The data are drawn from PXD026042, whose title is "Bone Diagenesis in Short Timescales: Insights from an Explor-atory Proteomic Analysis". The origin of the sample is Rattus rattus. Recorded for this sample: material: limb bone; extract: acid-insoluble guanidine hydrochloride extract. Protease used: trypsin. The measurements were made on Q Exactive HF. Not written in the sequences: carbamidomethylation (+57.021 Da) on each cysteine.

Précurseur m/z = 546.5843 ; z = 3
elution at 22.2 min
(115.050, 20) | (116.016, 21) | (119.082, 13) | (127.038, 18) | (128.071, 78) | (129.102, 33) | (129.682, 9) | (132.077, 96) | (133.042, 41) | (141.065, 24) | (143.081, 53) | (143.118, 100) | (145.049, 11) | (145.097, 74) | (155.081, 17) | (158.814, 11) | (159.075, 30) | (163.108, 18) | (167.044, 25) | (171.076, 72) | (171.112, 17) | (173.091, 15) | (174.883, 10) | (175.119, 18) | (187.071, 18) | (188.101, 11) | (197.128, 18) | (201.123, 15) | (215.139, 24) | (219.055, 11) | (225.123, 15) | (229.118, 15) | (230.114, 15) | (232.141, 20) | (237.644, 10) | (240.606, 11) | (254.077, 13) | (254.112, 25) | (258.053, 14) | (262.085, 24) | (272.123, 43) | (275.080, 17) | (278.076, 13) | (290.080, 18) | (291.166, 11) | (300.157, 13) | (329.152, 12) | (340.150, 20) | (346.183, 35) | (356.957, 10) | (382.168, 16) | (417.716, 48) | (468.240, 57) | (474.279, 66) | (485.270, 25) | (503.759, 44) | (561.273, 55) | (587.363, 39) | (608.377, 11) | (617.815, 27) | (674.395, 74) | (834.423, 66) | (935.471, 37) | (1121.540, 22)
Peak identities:
- y1, 175.119
- y2, 232.141
- y3, 346.183
- y4, 474.279
- y4++, 237.644
- y5, 587.363
- y6, 674.395
- y7, 834.423
- y7++, 417.716
- y8, 935.471
- y8++, 468.240
- y9++, 503.759
- y10, 1121.540
- y10++, 561.273
- y11++, 617.815
- b2, 275.080
- b2-NH3, 258.053
- internal LDA, 300.157
- immonium C(cam), 133.042
Top hit: NCELDATCSIKNGR
Estimated confidence: 0.99
Mods: only the fixed ones; Chemical formula: C63H108N22O25S2; Calculated monoisotopic mass: 1636.7297 Da; Mass error: +0.8 ppm; Bond coverage: 12 of 13; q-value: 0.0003; Precursor neutral mass: 1636.731 Da; Residues whose order the peaks leave open: N1-C2